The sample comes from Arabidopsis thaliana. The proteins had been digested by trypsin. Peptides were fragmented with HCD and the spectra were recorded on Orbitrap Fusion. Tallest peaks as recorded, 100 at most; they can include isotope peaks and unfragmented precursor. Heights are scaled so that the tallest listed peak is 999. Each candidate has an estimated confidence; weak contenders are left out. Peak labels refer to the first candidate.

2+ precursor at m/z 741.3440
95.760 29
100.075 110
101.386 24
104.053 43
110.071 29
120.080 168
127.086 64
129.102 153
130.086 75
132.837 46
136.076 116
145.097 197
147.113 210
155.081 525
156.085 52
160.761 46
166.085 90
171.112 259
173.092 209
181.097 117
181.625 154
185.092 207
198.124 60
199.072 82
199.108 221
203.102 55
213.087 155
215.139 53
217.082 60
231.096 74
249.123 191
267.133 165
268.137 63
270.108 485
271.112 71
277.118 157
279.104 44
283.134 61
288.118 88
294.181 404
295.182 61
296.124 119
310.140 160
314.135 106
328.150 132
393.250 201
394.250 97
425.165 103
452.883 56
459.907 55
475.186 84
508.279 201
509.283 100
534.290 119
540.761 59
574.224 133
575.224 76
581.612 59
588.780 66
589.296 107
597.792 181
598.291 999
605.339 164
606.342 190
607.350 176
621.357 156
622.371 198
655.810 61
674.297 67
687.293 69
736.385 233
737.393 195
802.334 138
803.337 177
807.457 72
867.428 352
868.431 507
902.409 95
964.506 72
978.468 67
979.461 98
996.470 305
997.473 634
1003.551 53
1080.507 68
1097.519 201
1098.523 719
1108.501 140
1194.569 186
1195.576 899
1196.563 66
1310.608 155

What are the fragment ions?
147.113 -> y1+ +K; 294.181 -> y2+ +F; 393.250 -> y3+ +V; 508.279 -> y4+ +D; 621.357 -> y5+ +L; 736.385 -> y6+ +D; 867.428 -> y7+ +M; 996.470 -> y8+ +E; 1097.519 -> y9+ +T; 1194.569 -> y10+ +P; 597.792 -> y10++; 173.092 -> b2+ +AT; 288.118 -> b3+ +D; 129.102 -> y1-H2O+; 130.086 -> y1-NH3+; 978.468 -> y8-H2O+; 588.780 -> y10-H2O++; 155.081 -> b2-H2O+; 270.108 -> b3-H2O+; 145.097 -> a2+; 296.124 -> TDP-H2O internal; 310.140 -> PTE-H2O internal; 314.135 -> TDP internal; 328.150 -> PTE internal; 475.186 -> MDLD internal; 104.053 -> immonium M; 120.080 -> immonium F; 156.085 -> b2-H2O+ isotope; 271.112 -> b3-H2O+ isotope; 295.182 -> y2+ isotope; 394.250 -> y3+ isotope; 509.283 -> y4+ isotope; 737.393 -> y6+ isotope

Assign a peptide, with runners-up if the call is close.
ATDPTEMDLDVFK - confident, 99%